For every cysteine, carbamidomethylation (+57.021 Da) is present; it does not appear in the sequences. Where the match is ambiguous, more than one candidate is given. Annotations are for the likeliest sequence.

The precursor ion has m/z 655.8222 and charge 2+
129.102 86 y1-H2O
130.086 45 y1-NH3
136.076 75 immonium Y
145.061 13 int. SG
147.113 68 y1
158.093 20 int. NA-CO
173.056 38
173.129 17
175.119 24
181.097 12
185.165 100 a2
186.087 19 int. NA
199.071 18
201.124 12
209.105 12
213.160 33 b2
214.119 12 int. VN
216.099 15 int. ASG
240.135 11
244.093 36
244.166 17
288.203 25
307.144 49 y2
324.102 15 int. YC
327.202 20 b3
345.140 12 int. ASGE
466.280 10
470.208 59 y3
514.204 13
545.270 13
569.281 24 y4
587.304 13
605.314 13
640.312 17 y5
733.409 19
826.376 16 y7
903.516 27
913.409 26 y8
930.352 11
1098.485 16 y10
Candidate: LVNASGEAVYCK [99%]
Elemental formula: C56H91N15O19S | Theoretical neutral mass: 1309.6336 Da | Error: -2.9 ppm | Backbone bonds with an ion: 9 of 11

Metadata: The proteins had been digested by trypsin. Fragmentation was carried out by HCD, with Q Exactive as the instrument.